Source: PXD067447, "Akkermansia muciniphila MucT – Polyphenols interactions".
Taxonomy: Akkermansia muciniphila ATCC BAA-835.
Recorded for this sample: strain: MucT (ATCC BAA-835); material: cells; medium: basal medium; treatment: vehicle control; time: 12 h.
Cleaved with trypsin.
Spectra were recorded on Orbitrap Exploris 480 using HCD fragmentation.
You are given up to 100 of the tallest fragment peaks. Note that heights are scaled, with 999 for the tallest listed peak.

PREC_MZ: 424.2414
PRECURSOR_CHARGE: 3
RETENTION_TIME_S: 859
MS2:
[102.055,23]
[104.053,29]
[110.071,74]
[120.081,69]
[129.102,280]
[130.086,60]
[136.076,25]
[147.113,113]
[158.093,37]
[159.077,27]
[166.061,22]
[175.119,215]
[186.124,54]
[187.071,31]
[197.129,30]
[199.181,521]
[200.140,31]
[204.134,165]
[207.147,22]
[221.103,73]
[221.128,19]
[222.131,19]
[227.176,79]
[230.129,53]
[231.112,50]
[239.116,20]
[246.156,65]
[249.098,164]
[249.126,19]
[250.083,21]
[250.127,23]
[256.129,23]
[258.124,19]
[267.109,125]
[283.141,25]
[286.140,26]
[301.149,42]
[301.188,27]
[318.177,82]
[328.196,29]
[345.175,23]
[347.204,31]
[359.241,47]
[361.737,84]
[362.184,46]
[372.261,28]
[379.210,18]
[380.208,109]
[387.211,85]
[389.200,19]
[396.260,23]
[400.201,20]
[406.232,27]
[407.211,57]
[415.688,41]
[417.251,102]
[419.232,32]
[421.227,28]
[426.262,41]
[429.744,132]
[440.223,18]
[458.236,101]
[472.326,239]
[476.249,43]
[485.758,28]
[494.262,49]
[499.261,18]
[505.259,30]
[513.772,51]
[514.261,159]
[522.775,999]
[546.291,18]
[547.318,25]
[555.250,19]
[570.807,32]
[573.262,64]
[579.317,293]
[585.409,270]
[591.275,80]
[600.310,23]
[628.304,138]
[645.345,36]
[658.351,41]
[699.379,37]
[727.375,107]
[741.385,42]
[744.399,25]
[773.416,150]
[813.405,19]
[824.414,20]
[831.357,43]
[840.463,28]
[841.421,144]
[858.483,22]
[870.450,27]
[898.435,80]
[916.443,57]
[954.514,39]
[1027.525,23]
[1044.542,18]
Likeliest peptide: LIGEGRVEVNGK
Estimated confidence: 0.99
Precursor error: -1.4 ppm; Bond coverage: 8 of 11; From protein: Pseudouridine synthase (Amuc_0242, B2UMD6)
Fragment matches: immonium E at 102.055; y1-H2O at 129.102; y1-NH3 at 130.086; y1 at 147.113; int. GE-CO at 159.077; y2-H2O at 186.124; int. GE at 187.071; a2 at 199.181; y2 at 204.134; b2 at 227.176; y3-NH3 at 301.149; y3 at 318.177; b8-NH3++ at 419.232; y8-NH3++ at 421.227; y8++ at 429.744; y9++ at 494.262; y10-H2O++ at 513.772; y10-NH3++ at 514.261; y10++ at 522.775; y5 at 546.291; y11-NH3++ at 570.807; y11++ at 579.317; y8-H2O at 840.463; y8 at 858.483; y10-NH3 at 1027.525; y10 at 1044.542